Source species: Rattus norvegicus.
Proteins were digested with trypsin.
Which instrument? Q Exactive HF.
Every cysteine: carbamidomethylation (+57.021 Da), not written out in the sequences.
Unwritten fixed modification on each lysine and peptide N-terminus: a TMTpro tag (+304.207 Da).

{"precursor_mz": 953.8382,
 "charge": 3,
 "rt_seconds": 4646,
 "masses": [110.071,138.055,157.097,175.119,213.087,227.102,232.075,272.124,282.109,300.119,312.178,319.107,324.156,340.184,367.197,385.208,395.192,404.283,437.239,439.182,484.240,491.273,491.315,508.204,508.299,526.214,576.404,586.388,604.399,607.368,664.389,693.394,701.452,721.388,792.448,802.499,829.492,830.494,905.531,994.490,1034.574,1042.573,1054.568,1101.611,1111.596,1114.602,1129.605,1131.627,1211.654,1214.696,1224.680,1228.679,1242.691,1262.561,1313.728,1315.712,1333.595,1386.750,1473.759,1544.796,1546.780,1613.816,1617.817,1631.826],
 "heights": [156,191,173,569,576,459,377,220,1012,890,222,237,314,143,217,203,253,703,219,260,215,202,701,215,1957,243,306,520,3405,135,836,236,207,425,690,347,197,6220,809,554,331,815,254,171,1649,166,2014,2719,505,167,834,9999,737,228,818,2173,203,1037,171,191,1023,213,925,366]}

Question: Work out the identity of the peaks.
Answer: 175.119 = y1, 312.178 = y2, 508.299 = y4, 607.368 = y5, 664.389 = y6, 792.448 = y7, 905.531 = y8, 1034.574 = y9, 1131.627 = y10, 1228.679 = y11, 1315.712 = y12, 1386.750 = y13, 1546.780 = y14, 1617.817 = y15, 404.283 = b1, 491.315 = b2, 604.399 = b3, 701.452 = b4, 830.494 = b5, 1042.573 = b7, 1129.605 = b8, 1242.691 = b9, 1313.728 = b10, 1473.759 = b11, 1544.796 = b12, 1631.826 = b13, 491.273 = y4-NH3, 1114.602 = y10-NH3, 1211.654 = y11-NH3, 586.388 = b3-H2O, 1111.596 = b8-H2O, 1224.680 = b9-H2O, 1613.816 = b13-H2O, 576.404 = a3, 802.499 = a5, 1101.611 = a8, 1214.696 = a9, 157.097 = int(GV), 213.087 = int(PD), 227.102 = int(PE), 232.075 = int(AC), 282.109 = int(PDS-H2O), 300.119 = int(PDS), 319.107 = int(CAS), 324.156 = int(PEP), 340.184 = int(LPE), 437.239 = int(LPEP), 439.182 = int(PEPD), 484.240 = int(PDSIA), 526.214 = int(PEPDS), 110.071 = Imm-H

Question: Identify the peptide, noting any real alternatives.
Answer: VSLPEPDSIACASPPELQGVPVHR 99%

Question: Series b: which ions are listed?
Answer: b1, b2, b3, b4, b5, b7, b8, b9, b10, b11, b12 and b13.

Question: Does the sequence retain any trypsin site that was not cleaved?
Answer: None.

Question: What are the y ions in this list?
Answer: y1, y2, y4, y5, y6, y7, y8, y9, y10, y11, y12, y13, y14 and y15.

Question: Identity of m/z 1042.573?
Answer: The peak at m/z 1042.573 is assigned to b7, which represents the first 7 residues (VSLPEPD), charge 1+.